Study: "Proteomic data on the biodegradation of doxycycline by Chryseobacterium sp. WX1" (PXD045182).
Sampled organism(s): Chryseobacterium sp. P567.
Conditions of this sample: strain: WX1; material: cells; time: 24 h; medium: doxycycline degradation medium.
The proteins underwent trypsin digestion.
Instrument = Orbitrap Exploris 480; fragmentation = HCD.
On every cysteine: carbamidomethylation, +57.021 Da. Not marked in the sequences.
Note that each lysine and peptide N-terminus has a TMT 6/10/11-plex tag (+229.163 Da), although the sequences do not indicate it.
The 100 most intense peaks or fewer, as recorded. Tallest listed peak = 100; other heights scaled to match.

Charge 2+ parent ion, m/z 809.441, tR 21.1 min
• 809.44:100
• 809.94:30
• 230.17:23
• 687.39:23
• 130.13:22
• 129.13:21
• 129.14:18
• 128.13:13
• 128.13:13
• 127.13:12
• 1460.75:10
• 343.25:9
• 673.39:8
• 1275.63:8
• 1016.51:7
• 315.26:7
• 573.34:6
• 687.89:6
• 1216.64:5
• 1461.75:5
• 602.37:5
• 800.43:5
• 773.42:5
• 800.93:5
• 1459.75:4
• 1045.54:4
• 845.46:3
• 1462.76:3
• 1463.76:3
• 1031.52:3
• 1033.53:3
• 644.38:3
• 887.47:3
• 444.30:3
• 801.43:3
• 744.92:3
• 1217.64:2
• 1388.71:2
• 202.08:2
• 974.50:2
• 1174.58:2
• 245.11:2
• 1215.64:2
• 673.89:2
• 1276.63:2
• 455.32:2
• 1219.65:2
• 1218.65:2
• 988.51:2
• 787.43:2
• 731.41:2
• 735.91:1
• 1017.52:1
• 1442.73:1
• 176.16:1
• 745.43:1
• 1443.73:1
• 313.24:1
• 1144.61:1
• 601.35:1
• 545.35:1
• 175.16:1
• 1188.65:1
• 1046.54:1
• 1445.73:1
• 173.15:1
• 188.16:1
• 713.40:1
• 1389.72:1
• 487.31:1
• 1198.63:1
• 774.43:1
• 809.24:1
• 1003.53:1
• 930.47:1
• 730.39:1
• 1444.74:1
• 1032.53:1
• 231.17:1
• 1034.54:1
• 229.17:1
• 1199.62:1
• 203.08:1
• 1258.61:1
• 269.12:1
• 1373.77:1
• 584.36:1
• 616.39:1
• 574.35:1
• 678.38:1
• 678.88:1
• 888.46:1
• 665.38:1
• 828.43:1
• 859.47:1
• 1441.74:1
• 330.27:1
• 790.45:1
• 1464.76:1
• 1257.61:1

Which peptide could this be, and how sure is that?
ITEAENEKPE
Confidence: 0.99

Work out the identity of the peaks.
127.13 = tag reporter | 128.13 = tag reporter | 128.13 = tag reporter | 129.13 = tag reporter | 129.14 = tag reporter | 130.13 = tag reporter | 230.17 = tag ion | 231.17 = tag ion iso1 | 245.11 = y2 | 315.26 = a1 | 343.25 = b1 | 444.30 = b2 | 455.32 = int. KP | 487.31 = int. EK | 545.35 = a3 | 573.34 = b3 | 574.35 = b3 iso1 | 584.36 = y3-H2O | 601.35 = int. NEK | 602.37 = y3 | 616.39 = a4 | 644.38 = b4 | 678.38 = b8-H2O 2+ | 678.88 = b8-NH3 2+ | 687.39 = b8 2+ | 687.89 = b8 2+ iso1 | 713.40 = y4-H2O | 730.39 = int. ENEK | 731.41 = y4 | 735.91 = b9 2+ | 745.43 = a5 | 773.42 = b5 | 774.43 = b5 iso1 | 800.43 = precursor-H2O 2+ | 809.44 = precursor 2+ | 809.94 = precursor 2+ iso1 | 828.43 = y5-NH3 | 845.46 = y5 | 859.47 = a6 | 887.47 = b6 | 888.46 = b6 iso1 | 974.50 = y6 | 988.51 = a7 | 1016.51 = b7 | 1017.52 = b7 iso1 | 1045.54 = y7 | 1046.54 = y7 iso1 | 1174.58 = y8 | 1257.61 = y9-H2O | 1258.61 = y9-H2O iso1 | 1275.63 = y9 | 1276.63 = y9 iso1 | 1373.77 = b8

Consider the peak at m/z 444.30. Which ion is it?
m/z 444.30 is due to b2, that is, the first 2 residues (IT), charge 1+.

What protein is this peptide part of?
Prolipoprotein diacylglyceryl transferase (EU348_09240, A0A411DTT8, Chryseobacterium indologenes), residues 228 to 237.